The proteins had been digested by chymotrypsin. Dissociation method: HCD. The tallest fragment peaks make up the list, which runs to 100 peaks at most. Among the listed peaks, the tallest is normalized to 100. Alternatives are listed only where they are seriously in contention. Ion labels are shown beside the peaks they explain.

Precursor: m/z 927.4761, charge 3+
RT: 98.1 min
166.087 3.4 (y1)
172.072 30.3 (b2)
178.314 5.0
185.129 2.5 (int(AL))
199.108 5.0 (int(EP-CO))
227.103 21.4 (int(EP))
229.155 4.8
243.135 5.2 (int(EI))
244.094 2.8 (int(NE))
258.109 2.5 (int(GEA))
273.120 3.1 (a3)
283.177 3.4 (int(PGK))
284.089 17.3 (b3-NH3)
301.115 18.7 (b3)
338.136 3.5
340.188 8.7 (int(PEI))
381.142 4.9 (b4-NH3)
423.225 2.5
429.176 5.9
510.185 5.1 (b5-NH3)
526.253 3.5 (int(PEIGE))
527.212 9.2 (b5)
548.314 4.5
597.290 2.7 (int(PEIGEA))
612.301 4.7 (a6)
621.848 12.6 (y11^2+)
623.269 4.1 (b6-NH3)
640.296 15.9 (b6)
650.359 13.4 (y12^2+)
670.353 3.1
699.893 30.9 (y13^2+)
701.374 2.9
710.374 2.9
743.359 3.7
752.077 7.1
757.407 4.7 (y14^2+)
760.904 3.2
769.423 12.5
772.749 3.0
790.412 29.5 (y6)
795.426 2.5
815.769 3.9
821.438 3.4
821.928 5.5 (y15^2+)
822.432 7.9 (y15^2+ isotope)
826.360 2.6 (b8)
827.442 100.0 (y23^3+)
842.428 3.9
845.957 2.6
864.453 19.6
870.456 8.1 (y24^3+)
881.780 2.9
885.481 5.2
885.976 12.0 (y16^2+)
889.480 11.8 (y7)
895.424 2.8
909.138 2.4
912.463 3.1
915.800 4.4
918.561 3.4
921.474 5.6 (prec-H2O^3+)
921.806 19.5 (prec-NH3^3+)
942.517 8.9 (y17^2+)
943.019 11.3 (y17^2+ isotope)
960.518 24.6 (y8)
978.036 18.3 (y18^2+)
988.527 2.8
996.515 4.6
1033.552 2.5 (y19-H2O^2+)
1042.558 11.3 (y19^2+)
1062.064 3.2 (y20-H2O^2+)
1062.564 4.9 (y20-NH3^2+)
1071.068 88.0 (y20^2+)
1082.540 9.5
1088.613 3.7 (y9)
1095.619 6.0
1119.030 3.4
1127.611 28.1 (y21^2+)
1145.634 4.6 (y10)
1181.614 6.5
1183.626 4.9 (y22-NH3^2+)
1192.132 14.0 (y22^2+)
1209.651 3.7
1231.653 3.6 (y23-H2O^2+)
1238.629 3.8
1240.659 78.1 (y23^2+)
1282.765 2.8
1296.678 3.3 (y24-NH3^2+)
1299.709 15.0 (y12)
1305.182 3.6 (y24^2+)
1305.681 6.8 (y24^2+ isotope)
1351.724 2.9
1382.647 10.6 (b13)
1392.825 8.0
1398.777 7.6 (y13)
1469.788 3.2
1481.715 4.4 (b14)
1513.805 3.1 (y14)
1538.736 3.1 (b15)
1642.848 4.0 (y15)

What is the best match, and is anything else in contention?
{"GNEPEIGEALKEDVGPGKAVPREELF": "99%"}